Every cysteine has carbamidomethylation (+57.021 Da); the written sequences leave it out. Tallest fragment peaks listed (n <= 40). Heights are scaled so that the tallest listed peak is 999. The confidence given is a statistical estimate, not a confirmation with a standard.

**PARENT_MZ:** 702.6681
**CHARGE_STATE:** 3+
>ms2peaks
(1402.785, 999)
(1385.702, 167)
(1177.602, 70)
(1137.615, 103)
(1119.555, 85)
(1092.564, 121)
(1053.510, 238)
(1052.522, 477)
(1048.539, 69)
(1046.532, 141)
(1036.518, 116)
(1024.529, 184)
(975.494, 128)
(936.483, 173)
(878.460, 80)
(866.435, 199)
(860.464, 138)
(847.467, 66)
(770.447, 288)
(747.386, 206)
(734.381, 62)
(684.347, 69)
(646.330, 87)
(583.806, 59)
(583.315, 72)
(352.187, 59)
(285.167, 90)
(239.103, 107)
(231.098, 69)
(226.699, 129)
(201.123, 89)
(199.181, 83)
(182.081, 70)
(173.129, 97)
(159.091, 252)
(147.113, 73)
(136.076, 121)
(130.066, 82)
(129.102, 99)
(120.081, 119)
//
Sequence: CSAGVQTEAGVADLTWVGER - strong
Mods: only the fixed ones
Elemental formula: C88H140N26O32S
Backbone bonds with an ion: 5 of 19
Organism: Homo sapiens
Observed mass: 2104.982 Da
Cleavage: one end was not made by the enzyme
Peaks accounted for: 159.091 W immonium, 646.330 y5, 747.386 y6, 860.464 y7, 975.494 y8, 1046.532 y9, 1053.510 parent(2+)

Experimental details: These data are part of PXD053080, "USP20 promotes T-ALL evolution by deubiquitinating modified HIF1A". The sample was obtained from Homo sapiens. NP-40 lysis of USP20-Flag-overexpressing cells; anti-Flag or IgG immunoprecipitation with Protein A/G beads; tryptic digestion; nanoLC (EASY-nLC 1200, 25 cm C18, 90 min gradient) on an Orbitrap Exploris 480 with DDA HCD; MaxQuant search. Sample details: material: cell lysate immunoprecipitate; genotype: USP20-Flag overexpression; treatment: control IgG pull-down. Digested with trypsin. Recorded on Orbitrap Exploris 480. Note that fragments of known charge are reported as if singly charged.